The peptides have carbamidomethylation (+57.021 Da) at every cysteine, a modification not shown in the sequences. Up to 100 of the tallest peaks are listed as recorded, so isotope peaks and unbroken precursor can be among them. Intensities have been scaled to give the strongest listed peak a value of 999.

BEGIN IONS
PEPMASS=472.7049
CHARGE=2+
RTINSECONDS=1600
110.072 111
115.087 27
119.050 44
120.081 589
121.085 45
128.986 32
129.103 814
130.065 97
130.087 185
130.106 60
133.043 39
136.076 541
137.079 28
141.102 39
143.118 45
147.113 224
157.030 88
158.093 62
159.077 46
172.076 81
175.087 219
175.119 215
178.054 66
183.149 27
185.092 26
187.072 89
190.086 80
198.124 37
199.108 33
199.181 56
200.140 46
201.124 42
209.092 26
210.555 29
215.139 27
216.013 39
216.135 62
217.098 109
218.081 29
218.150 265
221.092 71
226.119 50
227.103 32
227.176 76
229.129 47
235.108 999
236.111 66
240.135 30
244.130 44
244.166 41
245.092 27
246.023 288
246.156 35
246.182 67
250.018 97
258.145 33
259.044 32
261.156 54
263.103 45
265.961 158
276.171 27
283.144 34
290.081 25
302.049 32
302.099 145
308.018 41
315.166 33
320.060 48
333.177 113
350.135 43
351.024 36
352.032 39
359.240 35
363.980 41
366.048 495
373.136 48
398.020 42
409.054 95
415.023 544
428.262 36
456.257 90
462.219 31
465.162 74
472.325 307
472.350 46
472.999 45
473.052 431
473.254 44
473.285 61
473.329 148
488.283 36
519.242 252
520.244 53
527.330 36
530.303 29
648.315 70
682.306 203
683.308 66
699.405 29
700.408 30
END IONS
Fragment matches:
147.113  y1
218.150  y2
333.177  y3
462.219  y4
519.242  y5
682.306  y6
263.103  b2
129.103  y1-H2O
130.087  y1-NH3
200.140  y2-H2O
201.124  y2-NH3
315.166  y3-H2O
245.092  b2-H2O
235.108  a2
302.099  int(GED)
350.135  int(YGE)
373.136  int(GEDA)
465.162  int(YGED)
120.081  immonium F
136.076  immonium Y
121.085  immonium F isotope
130.106  y1-H2O isotope
137.079  immonium Y isotope
236.111  a2 isotope
520.244  y5 isotope
683.308  y6 isotope
Potential peptides:
- DFYGEDAK | very strong
Mods: none | Monoisotopic mass: 943.3923 Da | Cleavages seen: 6 of 7 | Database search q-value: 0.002 | From protein: Aldehyde dehydrogenase, dimeric NADP-preferring (Aldh3a1, P47739) | Protein positions: 270-277 | Order taken from the database: D1-F2

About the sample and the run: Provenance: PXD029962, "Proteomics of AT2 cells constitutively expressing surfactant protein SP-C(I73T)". The material is from Mus musculus. Recorded for this sample: strain: C57BL/6J; material: isolated lung alveolar type 2 cells; genotype: wild type (WT/CreERT). Protein digestion was performed with trypsin. Tandem mass spectra were obtained on Q Exactive HF by means of HCD fragmentation.